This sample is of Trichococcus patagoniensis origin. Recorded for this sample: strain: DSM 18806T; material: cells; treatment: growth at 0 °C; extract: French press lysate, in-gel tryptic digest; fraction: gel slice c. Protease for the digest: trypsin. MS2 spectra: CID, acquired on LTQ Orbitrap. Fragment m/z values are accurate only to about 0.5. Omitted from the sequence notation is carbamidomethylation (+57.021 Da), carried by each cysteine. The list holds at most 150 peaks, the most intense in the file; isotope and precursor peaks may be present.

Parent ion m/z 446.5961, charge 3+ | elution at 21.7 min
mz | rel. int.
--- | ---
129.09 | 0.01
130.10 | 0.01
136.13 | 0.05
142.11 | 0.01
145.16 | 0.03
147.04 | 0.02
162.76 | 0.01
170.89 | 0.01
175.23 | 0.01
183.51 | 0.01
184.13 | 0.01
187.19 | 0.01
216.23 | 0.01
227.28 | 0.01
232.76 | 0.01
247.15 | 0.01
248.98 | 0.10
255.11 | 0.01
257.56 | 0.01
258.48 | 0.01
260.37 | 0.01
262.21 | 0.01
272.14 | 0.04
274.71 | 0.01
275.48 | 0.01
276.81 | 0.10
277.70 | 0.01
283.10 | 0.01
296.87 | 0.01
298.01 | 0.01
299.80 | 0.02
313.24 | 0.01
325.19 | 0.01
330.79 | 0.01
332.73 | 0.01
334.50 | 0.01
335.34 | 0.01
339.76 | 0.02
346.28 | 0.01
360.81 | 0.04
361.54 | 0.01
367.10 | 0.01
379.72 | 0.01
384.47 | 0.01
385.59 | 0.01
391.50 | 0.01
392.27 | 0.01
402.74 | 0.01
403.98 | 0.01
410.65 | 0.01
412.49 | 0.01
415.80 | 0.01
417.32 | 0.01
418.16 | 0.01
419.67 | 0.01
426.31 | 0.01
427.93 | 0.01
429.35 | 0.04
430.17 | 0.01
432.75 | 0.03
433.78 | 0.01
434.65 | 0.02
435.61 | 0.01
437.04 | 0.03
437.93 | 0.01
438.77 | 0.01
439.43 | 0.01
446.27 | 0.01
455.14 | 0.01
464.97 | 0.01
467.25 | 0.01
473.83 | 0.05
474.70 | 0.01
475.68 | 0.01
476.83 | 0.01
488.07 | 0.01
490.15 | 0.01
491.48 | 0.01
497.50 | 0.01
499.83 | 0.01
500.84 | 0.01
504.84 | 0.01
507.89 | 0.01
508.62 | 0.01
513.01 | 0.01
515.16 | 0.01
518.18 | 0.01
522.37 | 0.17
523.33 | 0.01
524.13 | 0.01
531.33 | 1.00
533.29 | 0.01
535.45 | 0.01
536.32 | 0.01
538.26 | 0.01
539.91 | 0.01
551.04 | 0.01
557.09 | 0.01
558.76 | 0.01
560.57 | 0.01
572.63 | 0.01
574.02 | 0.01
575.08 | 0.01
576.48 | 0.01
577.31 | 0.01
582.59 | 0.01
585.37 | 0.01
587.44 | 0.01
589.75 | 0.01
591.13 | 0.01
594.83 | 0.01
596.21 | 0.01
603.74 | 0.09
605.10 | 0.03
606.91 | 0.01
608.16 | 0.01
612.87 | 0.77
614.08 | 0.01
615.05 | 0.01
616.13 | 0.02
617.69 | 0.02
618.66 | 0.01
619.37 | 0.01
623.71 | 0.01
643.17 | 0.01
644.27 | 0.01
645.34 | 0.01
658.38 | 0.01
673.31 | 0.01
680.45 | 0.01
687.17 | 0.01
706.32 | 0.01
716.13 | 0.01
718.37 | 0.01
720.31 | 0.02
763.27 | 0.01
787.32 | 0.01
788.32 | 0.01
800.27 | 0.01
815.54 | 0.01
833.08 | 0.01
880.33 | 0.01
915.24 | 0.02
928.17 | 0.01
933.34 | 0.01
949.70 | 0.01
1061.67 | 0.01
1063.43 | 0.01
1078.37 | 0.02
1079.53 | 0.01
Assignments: y1+ = 147.04; y6++ = 360.81; y8++ = 473.83; y9++ = 531.33; y10++ = 612.87; b2+ = 276.81; y9-H2O++ = 522.37; y10-H2O++ = 603.74; a2+ = 248.98; Y immonium = 136.13
Putative IDs:
  IYDLLTSKEKK | firm, 99%
Mods: none | Mass error: +4.7 ppm | Explained intensity: 71% | Bond coverage: 5 of 10 | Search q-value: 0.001 | From protein: Exopolysaccharide biosynthesis polyprenyl glycosylphosphotransferase (C8U37_106172, A0A2T5IMJ7) | Protein's organism: Trichococcus patagoniensis | Order not fixed by the main ion series: T6-K10